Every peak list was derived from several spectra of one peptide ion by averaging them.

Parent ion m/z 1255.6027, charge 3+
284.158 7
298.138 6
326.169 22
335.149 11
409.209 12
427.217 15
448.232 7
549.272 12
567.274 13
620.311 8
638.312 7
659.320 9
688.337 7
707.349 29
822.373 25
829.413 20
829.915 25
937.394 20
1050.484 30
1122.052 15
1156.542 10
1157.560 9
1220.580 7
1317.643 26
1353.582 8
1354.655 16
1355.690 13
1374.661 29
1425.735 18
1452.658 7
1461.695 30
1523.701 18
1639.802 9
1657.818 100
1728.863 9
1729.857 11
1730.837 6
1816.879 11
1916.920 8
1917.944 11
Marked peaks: y2 +C(+57.02)R (335.149), y3 +I (448.232), y4 +T (549.272), y5 +A (620.311), y6 +S (707.349), y7 +D (822.373), y8 +D (937.394), y9 +L (1050.484), y11 +GI (1220.580), y12 +P (1317.643), y12^2+ (659.320), y13 +G (1374.661), y14 +S (1461.695), y16 +PV (1657.818), y16^2+ (829.413), y17 +A (1728.863), y19 +TS (1916.920), b14 (1353.582), b15 +V (1452.658), b16 +A (1523.701), y16-18 (1639.802), b13-98 (1156.542), b16-98 (1425.735), int PVS (284.158), int APE (298.138), int PEV (326.169), int PEVT (427.217), y16^2+ isotope (829.915), b13-98 isotope (1157.560), y17 isotope (1729.857), y17 2nd isotope (1730.837), y19 isotope (1917.944)
ID: LAS(+79.97)PSGSTSSGLEVVAPEVTSAPVSGPGILDDSATIC(+57.02)R
How sure: low, 40%
Alternatives: LASPSGS(+79.97)TSSGLEVVAPEVTSAPVSGPGILDDSATIC(+57.02)R [very low, 15%]; LASPSGSTS(+79.97)SGLEVVAPEVTSAPVSGPGILDDSATIC(+57.02)R [very low, 15%]; LASPS(+79.97)GSTSSGLEVVAPEVTSAPVSGPGILDDSATIC(+57.02)R [very low, 15%]

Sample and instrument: Source species: Mus musculus. MS/MS fragmentation: HCD.